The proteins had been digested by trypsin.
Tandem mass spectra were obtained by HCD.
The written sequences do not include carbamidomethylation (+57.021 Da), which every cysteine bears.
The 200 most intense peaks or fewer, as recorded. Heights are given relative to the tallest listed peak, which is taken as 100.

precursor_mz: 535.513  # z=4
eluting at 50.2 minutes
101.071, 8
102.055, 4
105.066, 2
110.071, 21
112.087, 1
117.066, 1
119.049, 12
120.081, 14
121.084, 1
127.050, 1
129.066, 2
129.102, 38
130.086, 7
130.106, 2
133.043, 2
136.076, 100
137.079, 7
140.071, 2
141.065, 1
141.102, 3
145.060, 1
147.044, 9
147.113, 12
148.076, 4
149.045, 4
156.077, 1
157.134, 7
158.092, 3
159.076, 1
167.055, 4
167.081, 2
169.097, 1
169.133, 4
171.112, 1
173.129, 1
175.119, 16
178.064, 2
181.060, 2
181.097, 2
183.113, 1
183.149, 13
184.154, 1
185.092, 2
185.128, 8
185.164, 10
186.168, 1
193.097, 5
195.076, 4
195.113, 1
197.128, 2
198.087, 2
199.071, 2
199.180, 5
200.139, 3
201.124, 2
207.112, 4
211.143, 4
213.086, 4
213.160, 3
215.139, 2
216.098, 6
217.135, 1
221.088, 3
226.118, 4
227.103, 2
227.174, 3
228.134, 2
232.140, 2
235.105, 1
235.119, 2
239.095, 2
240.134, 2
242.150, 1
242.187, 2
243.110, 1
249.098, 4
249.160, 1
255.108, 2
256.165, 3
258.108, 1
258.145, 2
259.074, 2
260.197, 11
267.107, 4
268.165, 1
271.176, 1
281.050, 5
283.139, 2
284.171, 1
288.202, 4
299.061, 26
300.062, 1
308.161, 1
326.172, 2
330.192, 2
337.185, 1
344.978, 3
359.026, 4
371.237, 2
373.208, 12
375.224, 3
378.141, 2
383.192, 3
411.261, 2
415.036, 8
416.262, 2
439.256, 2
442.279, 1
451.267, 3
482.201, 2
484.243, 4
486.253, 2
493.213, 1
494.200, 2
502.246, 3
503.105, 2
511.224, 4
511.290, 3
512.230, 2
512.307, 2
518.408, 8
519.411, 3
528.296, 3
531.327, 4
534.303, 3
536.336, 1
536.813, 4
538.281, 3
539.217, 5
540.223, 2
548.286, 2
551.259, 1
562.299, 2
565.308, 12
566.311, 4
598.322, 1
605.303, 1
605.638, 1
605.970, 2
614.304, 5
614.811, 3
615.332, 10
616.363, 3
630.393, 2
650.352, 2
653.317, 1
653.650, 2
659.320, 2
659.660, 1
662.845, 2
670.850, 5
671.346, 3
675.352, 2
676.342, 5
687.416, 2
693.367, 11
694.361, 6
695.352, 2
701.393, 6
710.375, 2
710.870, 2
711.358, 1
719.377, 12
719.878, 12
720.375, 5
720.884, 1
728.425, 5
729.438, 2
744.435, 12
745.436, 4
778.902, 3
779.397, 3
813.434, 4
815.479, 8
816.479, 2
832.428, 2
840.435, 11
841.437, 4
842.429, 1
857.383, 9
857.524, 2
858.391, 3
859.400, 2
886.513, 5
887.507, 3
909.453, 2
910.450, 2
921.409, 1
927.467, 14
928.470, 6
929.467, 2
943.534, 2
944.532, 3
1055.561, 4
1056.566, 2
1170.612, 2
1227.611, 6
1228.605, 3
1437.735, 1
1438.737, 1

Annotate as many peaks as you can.
- imm(Q), 101.071
- imm(E), 102.055
- imm(H), 110.071
- imm(R-NH3), 112.087
- imm(F), 120.081
- imm(F) isotope, 121.084
- imm(Y), 136.076
- imm(Y) isotope, 137.079
- y1-NH3, 158.092
- y1, 175.119
- a2, 193.097
- int PIG, 268.165
- y2-NH3, 271.176
- y2, 288.202
- int PIGD, 383.192
- y3, 451.267
- int SQEH, 482.201
- int PIGDK, 511.290
- y4-NH3, 548.286
- y4, 565.308
- y4 isotope, 566.311
- int PIGDKS, 598.322
- y10-H2O++, 605.303
- y10++, 614.304
- y10++ isotope, 614.811
- y17+++, 659.320
- y17+++ isotope, 659.660
- y11++, 670.850
- y11++ isotope, 671.346
- y5-NH3, 676.342
- y5, 693.367
- y12-H2O++, 710.375
- y12++, 719.377
- y12++ isotope, 719.878
- y12++ 2nd isotope, 720.375
- y13-H2O++, 778.902
- y6, 840.435
- y6 isotope, 841.437
- y7-H2O, 909.453
- y7-H2O isotope, 910.450
- y7, 927.467
- y7 isotope, 928.470
- y7 2nd isotope, 929.467
- y8, 1055.561
- y8 isotope, 1056.566
- y10, 1227.611
- y10 isotope, 1228.605
- y12, 1437.735
- y12 isotope, 1438.737

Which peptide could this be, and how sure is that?
YGSQEHPIGDKSFQNYIR (prob. 99%)